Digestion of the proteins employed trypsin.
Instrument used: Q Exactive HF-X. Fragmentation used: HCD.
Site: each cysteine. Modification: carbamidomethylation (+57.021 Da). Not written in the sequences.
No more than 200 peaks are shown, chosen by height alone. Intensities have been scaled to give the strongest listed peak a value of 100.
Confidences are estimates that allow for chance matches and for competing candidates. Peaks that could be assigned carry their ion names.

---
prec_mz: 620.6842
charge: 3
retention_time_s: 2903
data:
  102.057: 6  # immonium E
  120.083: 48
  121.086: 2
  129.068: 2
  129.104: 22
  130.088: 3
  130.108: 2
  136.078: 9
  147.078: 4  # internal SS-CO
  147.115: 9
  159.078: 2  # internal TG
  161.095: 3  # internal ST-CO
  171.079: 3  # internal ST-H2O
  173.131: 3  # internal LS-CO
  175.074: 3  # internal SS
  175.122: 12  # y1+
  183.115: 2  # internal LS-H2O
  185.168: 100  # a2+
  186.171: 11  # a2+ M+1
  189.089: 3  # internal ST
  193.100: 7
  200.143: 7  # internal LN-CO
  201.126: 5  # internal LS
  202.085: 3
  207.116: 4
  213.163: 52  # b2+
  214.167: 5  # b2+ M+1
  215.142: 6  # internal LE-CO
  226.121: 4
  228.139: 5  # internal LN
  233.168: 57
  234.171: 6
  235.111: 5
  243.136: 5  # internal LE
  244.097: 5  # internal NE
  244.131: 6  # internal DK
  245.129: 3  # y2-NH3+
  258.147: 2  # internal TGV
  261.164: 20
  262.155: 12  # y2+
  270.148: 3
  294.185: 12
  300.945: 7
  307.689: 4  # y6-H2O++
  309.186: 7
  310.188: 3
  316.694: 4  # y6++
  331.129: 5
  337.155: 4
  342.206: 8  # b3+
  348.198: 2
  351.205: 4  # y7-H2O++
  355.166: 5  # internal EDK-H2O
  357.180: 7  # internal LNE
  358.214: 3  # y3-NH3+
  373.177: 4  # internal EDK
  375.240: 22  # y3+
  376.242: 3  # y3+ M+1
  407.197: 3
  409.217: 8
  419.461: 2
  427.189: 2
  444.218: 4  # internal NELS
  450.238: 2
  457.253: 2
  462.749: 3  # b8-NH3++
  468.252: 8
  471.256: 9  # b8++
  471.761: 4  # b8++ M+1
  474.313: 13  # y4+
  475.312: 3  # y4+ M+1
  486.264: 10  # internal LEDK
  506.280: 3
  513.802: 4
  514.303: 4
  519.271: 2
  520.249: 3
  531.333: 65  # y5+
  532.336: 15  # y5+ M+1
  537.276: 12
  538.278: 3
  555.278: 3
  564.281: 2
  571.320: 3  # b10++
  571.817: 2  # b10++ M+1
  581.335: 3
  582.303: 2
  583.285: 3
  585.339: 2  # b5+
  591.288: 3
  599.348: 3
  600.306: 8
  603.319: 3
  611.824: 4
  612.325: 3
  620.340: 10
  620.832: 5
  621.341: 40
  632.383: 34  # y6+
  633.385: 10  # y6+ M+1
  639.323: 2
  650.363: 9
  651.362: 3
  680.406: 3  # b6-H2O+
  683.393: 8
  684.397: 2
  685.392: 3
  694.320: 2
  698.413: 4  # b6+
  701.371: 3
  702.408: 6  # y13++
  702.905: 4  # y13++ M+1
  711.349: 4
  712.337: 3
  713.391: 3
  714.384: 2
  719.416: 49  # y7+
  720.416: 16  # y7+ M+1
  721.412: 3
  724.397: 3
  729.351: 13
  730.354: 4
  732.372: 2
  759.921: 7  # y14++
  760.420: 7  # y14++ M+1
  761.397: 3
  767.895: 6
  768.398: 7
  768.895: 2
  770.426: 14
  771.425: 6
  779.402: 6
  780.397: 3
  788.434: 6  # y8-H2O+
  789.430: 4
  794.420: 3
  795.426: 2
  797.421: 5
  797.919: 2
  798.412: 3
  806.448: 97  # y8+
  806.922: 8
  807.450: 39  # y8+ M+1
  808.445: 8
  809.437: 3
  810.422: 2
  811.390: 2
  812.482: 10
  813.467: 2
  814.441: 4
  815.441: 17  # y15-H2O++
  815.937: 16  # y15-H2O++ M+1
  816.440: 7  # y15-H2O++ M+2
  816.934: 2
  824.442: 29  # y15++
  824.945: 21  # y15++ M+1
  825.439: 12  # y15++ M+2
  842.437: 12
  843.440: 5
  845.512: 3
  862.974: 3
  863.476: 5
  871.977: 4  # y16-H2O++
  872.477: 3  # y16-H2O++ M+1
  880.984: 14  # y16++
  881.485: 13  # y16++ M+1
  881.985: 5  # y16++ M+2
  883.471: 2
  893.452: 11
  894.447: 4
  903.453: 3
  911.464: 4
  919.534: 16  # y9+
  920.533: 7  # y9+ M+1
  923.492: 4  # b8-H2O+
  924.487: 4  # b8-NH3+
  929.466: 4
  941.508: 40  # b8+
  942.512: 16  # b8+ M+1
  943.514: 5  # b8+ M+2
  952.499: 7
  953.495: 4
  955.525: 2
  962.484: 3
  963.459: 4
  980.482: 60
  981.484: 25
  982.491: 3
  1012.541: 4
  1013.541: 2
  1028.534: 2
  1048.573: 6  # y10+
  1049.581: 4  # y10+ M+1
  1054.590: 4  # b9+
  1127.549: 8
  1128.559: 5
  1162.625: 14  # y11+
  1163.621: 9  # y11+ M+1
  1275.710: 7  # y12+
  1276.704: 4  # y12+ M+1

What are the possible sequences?
VLEDKLNELSSTGVLSR
Assignment confidence: 99%

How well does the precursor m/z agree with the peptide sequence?
Compared with the calculated m/z (620.6739), the error amounts to +16.5 ppm.

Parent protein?
AI-2E family transporter (yubA, A0A1D2L8B7, Brochothrix thermosphacta), residues 123 to 139.

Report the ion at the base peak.
The peak at m/z 185.168 is a2+: the first 2 residues (VL), charge 1+, minus CO.

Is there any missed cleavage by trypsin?
1 skipped, after K5.